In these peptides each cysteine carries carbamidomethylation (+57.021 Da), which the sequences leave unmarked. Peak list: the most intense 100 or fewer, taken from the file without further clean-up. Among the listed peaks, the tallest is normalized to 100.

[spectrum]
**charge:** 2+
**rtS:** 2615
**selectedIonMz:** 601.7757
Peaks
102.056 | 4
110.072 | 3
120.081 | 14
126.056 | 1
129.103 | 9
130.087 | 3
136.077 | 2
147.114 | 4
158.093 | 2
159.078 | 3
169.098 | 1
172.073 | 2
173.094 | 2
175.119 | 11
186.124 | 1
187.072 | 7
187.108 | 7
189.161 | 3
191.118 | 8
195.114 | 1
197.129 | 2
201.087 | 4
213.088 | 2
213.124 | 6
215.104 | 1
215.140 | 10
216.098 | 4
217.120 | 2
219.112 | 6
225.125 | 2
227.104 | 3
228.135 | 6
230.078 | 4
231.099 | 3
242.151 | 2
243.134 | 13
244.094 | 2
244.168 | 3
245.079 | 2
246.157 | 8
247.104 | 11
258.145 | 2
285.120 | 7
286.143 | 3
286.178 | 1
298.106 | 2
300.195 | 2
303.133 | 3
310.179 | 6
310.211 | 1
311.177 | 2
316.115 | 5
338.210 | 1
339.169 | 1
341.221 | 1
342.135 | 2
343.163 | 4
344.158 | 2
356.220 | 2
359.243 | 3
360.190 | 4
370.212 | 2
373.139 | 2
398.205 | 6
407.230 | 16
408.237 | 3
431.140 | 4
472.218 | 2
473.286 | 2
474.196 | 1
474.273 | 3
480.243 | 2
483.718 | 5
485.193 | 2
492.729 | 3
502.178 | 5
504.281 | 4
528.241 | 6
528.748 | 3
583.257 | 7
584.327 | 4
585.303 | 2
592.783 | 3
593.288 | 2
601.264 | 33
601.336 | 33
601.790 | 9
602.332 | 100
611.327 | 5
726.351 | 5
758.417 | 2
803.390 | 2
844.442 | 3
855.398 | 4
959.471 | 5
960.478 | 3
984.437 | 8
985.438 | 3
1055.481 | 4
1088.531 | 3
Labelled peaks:
mz,ion
175.119,y1
359.243,y3
474.273,y4
611.327,y5
726.351,y6
855.398,y7
984.437,y8
492.729,y8²⁺
1055.481,y9
528.241,y9²⁺
219.112,b2
158.093,y1-NH3
483.718,y8-H2O²⁺
191.118,a2
592.783,precursor-H2O²⁺
102.056,immonium E
110.072,immonium H
120.081,immonium F
528.748,y9²⁺ 13C
593.288,precursor-H2O²⁺ 13C
985.438,y8 13C
Assignment: FAEEDHDAIR
How sure: 0.99
Modifications: none | Molecular formula: C51H75N15O19 | Calculated mass: 1201.5364 Da | Precursor error: +0.4 ppm | Explained intensity: 19% | Backbone bonds with an ion: 8 of 9 | Protein: eIF5-mimic protein 1 (BZW2, Q5ZL42) | Organism: Gallus gallus | Observed mass: 1201.537 Da | Order not fixed by the main ion series: A8-I9

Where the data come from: Recorded for this sample: organism: Gallus gallus; fraction: high-pH fraction 7. Protein cleavage by trypsin. The instrument in this experiment was Q Exactive; ions were fragmented by HCD.